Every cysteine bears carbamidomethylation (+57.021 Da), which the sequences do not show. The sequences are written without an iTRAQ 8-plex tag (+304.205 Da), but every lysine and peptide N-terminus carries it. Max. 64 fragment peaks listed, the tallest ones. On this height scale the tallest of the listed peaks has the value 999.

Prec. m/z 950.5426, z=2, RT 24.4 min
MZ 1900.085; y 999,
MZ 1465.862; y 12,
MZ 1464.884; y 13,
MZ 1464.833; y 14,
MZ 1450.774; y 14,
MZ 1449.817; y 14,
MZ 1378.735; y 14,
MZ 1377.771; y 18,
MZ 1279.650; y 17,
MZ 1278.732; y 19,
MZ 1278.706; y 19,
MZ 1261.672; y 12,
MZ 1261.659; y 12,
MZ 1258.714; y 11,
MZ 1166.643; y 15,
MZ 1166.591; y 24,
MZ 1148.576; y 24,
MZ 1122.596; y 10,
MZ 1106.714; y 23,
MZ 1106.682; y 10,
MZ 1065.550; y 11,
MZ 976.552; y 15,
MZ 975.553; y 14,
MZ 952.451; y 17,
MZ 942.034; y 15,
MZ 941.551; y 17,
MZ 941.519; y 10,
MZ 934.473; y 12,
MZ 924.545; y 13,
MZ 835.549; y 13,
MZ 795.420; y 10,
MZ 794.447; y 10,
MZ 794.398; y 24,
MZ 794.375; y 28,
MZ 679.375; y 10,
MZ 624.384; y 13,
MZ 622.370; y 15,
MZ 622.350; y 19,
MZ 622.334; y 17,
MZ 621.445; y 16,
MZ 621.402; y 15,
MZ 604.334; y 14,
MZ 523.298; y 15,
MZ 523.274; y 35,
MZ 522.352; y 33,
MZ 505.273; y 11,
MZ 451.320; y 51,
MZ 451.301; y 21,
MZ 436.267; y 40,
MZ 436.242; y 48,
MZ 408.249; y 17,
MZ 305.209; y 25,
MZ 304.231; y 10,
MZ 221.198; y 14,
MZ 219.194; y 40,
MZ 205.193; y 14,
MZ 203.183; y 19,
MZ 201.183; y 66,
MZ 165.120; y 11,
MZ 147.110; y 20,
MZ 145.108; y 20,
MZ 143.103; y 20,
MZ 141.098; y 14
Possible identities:
- MSVGDGTLTIVAK - 99%
Mods: only the fixed ones; Monoisotopic mass: 1899.0961 Da; Bond coverage: 10 of 12; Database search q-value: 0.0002; Observed mass: 1899.071 Da
Annotated peaks: 1900.085 -> precursor+, 451.320 -> y1+, 436.242 -> b1+, 523.274 -> b2+, 522.352 -> y2+, 305.209 -> tag ion, 1148.576 -> b9-H2O+, 1166.591 -> b9+, 794.398 -> b5+, 1106.714 -> y8+, 622.350 -> b3+, 1278.732 -> y10+, 941.551 -> precursor-H2O++, 408.249 -> a1+, 952.451 -> b7+, 942.034 -> precursor-NH3++, 604.334 -> b3-H2O+, 1449.817 -> b12+, 1378.735 -> b11+, 1464.833 -> y12+, 835.549 -> y5+, 1261.672 -> b10-H2O+, 934.473 -> b7-H2O+, 505.273 -> b2-H2O+, 1065.550 -> b8+, 679.375 -> b4+

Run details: Derived from Arachis hypogaea. The peptides come from proteins digested with trypsin. The data come from TripleTOF 5600.